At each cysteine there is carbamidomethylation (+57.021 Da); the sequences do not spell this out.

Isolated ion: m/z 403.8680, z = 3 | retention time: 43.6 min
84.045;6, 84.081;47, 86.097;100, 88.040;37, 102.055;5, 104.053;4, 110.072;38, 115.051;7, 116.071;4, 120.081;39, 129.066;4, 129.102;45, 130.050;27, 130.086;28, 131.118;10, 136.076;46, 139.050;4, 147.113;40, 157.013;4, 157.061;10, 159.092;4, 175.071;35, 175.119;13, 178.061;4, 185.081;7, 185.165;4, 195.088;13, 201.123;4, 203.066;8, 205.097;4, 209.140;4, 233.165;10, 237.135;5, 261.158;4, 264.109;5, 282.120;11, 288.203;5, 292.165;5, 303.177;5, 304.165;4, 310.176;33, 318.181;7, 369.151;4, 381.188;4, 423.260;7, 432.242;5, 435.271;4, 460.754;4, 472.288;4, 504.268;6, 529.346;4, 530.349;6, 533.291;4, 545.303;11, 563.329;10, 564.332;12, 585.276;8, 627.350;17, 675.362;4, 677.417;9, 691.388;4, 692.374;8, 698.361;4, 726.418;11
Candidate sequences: {"DSSGHVGFIYK": "very high"}
Modified residues: none; Calculated mass: 1208.5826 Da; Mass error: -0.3 ppm; Share of listed intensity explained: 74%; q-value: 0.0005; Protein match: Syndecan binding protein (syntenin) 2 (sdcbp2, A0A8P4GBI6); Position in protein: 208-218
Fragment matches:
ion	m/z
y1	147.113
y2	310.176
y3	423.260
y5	627.350
y6	726.418
y7(2+)	432.242
y8(2+)	460.754
y9(2+)	504.268
b2	203.066
y1-H2O	129.102
y1-NH3	130.086
y2-H2O	292.165
a1	88.040
a2	175.071
int. GH	195.088
int. GF	205.097
int. HV-CO	209.140
int. FI-CO	233.165
int. HV	237.135
int. FI	261.158
int. SGH-H2O	264.109
int. SGH	282.120
int. VGF	304.165
int. GFI	318.181
int. SSGH	369.151
int. SGHV	381.188
Imm-K-NH3	84.081
Imm-L/I	86.097
Imm-H	110.072
Imm-F	120.081
Imm-Y	136.076

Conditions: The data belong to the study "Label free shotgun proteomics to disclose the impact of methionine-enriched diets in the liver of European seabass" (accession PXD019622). Sample species: Dicentrarchus labrax. Proteolytic enzyme: trypsin. Run on Q Exactive.